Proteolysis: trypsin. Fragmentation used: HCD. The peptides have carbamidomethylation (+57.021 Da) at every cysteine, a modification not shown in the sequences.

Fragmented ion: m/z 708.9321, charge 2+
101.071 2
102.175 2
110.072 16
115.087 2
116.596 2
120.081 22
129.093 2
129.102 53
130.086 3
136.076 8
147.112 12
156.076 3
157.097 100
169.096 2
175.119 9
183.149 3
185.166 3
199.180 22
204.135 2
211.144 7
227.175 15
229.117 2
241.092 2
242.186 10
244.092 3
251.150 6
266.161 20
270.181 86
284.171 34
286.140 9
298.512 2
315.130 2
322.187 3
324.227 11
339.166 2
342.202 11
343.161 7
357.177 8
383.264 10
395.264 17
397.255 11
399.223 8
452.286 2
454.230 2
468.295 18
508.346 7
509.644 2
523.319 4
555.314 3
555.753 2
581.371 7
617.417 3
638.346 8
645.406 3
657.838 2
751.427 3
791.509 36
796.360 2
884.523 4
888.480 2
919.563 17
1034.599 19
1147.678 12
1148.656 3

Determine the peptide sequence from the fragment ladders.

With a charge of 2+, the precursor at m/z 708.9321 amounts to 1415.850 Da as a neutral molecule.

For the y series, read from the C-terminus and start from water plus a proton (19.018):
y1 147.112: +128.094 = K
y2 284.171: +137.059 = H
y3 397.255: +113.084 = L/I
y4 468.295: +71.040 = A
y5 581.371: +113.076 = L/I
y7 791.509: +210.138 = a mass that would fit L/I + P
y? 919.563: +128.054 = a mass that would fit Q, or A + G
y? 1034.599: +115.036 = D
y? 1147.678: +113.079 = L/I
The last y ion falls 269.18 short of MH+, which corresponds to a mass that would fit L/I + R

Here is the b series, read from the N-terminus and starting from a proton (1.007):
b? 157.097: +156.090 = a mass that would fit R, or G + V
b? 270.181: +113.084 = L/I
b? 383.264: +113.083 = L/I
b? 555.314: +172.050 = a mass that would fit D + G

Given the precursor mass, the b ion at 555.314 and the y ion at 919.563 break bonds that are 57.01 apart: G
Given the precursor mass, the b ion at 555.314 and the y ion at 791.509 break bonds that are 71.04 apart: A

Putting the steps together: (156.090 Da)LLDGA(210.138 Da)LALHK. This is not a full sequence. I and L are not distinguished.

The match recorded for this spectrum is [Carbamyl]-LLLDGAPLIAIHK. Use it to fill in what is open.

- [Carbamyl]-L: calculated 156.090, observed 156.090
- PL: calculated 210.137, observed 210.138
Whole peptide: calculated 1415.850 Da, measured 1415.850.

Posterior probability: 99%
Assigned peaks: 110.072 [immonium H], 129.102 [a1], 130.086 [y1-17], 147.112 [y1], 157.097 [b1], 169.096 [AP internal], 183.149 [PL-28 internal], 199.180 [LL-28 internal], 211.144 [PL internal], 227.175 [LL internal], 229.117 [LD internal], 242.186 [a2], 244.092 [DGA internal], 251.150 [IH internal], 266.161 [y2-18], 270.181 [b2], 284.171 [y2], 286.140 [LDG internal], 322.187 [AIH internal], 324.227 [PLI internal], 342.202 [LLD internal], 357.177 [LDGA internal], 383.264 [b3], 395.264 [APLI internal], 397.255 [y3], 399.223 [LLDG internal], 468.295 [y4], 508.346 [PLIAI internal], 555.314 [b5], 581.371 [y5], 645.406 [PLIAIH internal], 791.509 [y7], 919.563 [y9], 1034.599 [y10], 1147.678 [y11]